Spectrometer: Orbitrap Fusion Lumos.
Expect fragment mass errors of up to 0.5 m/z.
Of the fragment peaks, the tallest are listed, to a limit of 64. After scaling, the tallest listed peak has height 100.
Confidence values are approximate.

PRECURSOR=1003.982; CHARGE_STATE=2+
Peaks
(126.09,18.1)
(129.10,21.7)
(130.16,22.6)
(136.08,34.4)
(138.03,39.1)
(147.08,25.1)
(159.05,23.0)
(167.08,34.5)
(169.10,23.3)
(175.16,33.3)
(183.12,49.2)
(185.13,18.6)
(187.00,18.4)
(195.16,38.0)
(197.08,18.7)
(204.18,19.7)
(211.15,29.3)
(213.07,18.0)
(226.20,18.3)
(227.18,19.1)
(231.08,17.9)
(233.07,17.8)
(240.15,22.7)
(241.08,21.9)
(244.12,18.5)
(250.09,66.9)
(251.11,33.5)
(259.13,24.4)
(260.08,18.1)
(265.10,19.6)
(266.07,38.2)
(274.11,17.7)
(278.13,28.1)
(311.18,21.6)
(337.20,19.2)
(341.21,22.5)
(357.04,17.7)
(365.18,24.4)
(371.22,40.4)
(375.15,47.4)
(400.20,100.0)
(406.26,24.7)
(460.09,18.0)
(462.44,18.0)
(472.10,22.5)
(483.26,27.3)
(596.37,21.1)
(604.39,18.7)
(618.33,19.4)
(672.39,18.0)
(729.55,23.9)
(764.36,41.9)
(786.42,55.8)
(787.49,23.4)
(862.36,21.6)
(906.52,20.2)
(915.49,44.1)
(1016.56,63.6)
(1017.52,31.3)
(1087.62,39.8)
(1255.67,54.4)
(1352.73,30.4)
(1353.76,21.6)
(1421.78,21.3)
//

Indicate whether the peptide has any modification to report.
Yes, the peptide is modified: phosphorylation on S6.

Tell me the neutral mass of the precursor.
2005.949 Da, obtained as 2 × (m/z − 1.00728).

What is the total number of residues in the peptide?
Number of residues: 19.

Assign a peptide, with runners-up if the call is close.
  NYPLPS[Phospho]PAATEGGSLTPVR: very strong, 99%

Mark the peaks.
136.08	imm Y
175.16	y1
250.09	a2
274.11	y2
278.13	b2
371.22	y3
375.15	b3
672.39	y6
729.55	y7
786.42	y8
787.49	y8 iso1
915.49	y9
1016.56	y10
1017.52	y10 iso1
1087.62	y11
1255.67	y13
1421.78	y15-H3PO4

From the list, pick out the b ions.
b2 and b3.

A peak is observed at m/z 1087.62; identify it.
m/z 1087.62 corresponds to y11, i.e. the last 11 residues (ATEGGSLTPVR), charge 1+.